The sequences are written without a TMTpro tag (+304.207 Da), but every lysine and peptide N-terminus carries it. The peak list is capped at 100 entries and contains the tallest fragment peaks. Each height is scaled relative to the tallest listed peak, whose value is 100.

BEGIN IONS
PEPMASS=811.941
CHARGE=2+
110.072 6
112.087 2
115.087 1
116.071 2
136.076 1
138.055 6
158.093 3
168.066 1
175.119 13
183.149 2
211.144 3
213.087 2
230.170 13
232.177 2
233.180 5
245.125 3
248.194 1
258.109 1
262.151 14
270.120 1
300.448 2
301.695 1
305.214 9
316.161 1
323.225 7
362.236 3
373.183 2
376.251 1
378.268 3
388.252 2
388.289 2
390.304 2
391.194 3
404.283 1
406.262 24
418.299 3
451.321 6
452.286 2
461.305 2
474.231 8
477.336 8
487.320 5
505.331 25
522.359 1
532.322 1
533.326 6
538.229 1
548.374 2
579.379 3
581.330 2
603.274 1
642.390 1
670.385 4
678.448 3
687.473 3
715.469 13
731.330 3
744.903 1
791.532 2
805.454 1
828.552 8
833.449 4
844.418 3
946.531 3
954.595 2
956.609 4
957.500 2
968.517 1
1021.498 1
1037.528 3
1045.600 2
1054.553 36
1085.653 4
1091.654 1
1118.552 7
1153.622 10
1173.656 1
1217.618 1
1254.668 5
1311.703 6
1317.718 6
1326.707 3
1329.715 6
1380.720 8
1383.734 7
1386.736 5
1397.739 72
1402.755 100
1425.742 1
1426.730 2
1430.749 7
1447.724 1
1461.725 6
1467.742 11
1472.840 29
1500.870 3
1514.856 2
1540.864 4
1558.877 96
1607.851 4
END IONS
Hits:
1. TVPLIQEM[+15.9949]ESR (99%)
Molecular formula: C63[13C]7H120N16[15N]2O23S | Theoretical neutral mass: 1621.8670 Da | Cleavages seen: 10 of 10 | Peptide ends: one end was not made by the enzyme
Fragment ions:
- imm(R-NH3), 112.09
- y1-NH3, 158.09
- y1, 175.12
- y2-NH3, 245.13
- y2, 262.15
- cleaved tag, 305.21
- y3-H2O, 373.18
- a1, 378.27
- y3, 391.19
- b1, 406.26
- internal PLIQ, 452.29
- y4-CH4SO, 474.23
- a2, 477.34
- b2-H2O, 487.32
- b2, 505.33
- y4, 538.23
- internal PLIQE, 581.33
- y5-CH4SO, 603.27
- a4, 687.47
- b4, 715.47
- y6-CH4SO, 731.33
- b5, 828.55
- y7-CH4SO, 844.42
- b6, 956.61
- y8-CH4SO, 957.50
- y8, 1021.50
- y9-CH4SO, 1054.55
- b7, 1085.65
- y9, 1118.55
- y10-CH4SO, 1153.62
- y10, 1217.62
- b10-H2O, 1430.75

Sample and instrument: Taxonomy: Homo sapiens. Protease used: trypsin. Run on Q Exactive HF-X. Where isotope peaks gave a fragment's charge, it was converted to its singly charged m/z.